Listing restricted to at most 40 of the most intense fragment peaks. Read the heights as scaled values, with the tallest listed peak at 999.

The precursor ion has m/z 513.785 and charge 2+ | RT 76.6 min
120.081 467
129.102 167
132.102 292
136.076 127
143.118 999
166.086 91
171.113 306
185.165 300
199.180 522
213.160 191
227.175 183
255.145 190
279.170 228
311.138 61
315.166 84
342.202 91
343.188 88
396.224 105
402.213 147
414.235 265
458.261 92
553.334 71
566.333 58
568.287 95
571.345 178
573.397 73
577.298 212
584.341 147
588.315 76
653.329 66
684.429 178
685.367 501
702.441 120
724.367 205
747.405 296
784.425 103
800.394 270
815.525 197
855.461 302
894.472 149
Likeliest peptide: LLDPSVFHV, probability 99%
Modifications: none | Monoisotopic mass: 1025.5546 Da | Matched intensity: 32% | Bond coverage: 5 of 8 | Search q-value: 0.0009 | From protein: Nucleolar complex protein 4 homolog (NOC4L, Q9BVI4) | Location: 333-341 | Species: Homo sapiens
Fragment assignments: 120.081 F immonium; 199.180 a2; 227.175 b2; 255.145 y2; 342.202 b3; 343.188 y6++; 402.213 y3; 568.287 PSVFH internal; 588.315 y5; 685.367 y6; 800.394 y7
Likely also present: GLADKVYFL (2+, m/z 513.29): 132.102 y1; 171.113 b2; 279.170 y2; 584.341 b6; 747.405 b7; 784.425 y6; 855.461 y7; 894.472 b8

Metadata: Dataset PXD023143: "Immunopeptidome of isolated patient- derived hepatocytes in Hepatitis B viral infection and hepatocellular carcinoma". The analysed material came from Homo sapiens. Sample details: extract: HLA-I bound peptides (immunoprecipitation). The experiment did not involve protease digestion of the sample. Acquisition details: instrument Orbitrap Fusion Lumos, fragmentation HCD.